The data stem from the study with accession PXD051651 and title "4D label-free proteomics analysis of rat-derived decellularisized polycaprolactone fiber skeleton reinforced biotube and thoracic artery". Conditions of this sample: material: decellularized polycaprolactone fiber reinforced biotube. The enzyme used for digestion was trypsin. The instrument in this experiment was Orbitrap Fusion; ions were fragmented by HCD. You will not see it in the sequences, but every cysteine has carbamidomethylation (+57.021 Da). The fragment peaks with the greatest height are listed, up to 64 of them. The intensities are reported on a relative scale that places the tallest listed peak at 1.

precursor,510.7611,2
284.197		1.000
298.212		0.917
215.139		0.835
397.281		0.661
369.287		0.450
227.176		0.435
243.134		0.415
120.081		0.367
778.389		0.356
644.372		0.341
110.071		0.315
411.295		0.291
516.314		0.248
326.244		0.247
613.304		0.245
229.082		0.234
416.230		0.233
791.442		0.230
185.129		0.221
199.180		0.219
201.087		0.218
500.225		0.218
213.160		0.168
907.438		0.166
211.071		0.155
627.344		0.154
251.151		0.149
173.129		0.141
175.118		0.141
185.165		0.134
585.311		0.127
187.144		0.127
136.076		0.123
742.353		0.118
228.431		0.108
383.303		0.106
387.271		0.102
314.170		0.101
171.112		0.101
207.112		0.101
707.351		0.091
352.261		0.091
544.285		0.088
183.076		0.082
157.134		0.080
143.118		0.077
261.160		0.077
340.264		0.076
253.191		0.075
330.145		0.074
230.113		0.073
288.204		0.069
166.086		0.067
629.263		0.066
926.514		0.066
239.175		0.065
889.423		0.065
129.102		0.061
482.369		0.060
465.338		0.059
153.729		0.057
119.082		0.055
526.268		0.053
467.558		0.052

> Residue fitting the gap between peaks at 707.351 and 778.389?
The match is alanine (A): gap 71.038, residue mass 71.037.

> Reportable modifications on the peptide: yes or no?
No modifications to list.

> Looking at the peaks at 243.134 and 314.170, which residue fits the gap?
The gap equals 71.036 and corresponds to alanine (A), which has a residue mass of 71.037.

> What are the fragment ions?
215.139 is a2 | 243.134 is b2 | 120.081 is F immonium | 778.389 is y6 | 110.071 is H immonium | 416.230 is y3 | 500.225 is internal AYQH | 907.438 is y7 | 136.076 is Y immonium | 742.353 is b6 | 314.170 is b3 | 707.351 is y5 | 544.285 is y4 | 261.160 is y2-H2O | 166.086 is y1 | 889.423 is y7-H2O

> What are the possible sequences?
1) LEAYQHLF: secure, 99%

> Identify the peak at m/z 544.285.
Ion y4 is the peak at m/z 544.285: the last 4 residues (QHLF), charge 1+.

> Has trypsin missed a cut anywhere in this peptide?
Missed sites: 0.

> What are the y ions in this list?
y1, y3, y4, y5, y6 and y7.